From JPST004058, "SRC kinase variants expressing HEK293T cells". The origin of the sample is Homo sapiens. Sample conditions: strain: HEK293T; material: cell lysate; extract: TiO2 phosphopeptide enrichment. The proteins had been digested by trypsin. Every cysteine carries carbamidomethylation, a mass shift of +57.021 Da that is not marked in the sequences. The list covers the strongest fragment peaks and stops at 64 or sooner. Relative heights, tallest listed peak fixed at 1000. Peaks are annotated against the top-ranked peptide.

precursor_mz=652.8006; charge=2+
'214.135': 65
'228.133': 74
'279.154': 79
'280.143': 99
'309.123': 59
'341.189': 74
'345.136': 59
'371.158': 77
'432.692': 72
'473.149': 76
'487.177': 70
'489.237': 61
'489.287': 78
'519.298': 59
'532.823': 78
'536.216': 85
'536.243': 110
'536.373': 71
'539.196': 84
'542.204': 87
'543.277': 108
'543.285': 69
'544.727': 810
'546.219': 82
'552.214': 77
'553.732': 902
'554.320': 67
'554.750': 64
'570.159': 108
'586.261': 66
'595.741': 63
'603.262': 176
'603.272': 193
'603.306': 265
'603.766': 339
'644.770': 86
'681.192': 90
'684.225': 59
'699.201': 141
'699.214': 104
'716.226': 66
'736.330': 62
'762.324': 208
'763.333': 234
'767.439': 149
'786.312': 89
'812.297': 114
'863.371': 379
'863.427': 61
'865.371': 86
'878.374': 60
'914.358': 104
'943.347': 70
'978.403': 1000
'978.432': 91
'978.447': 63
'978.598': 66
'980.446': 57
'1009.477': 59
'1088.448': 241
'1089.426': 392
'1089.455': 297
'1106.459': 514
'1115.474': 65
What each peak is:
519.298 → y4
762.324 → y5
863.371 → y6
978.403 → y7
1106.459 → y8
553.732 → y8++
603.272 → y9++
543.277 → b5
786.312 → b6
914.358 → b7
1088.448 → y8-H2O
1089.426 → y8-NH3
544.727 → y8-H2O++
228.133 → int VQ
1089.455 → y8-H2O isotope
Putative IDs: {"VVQDTY[Phospho]QIMK": "confident, 99%"}
PTMs: phosphorylation on Y6 | Formula: C54H90N13O20PS | Error: -1.3 ppm | Source protein: Hepatocyte growth factor-regulated tyrosine kinase substrate (HGS, O14964) | Position in protein: 127-136 | Observed mass: 1303.587 Da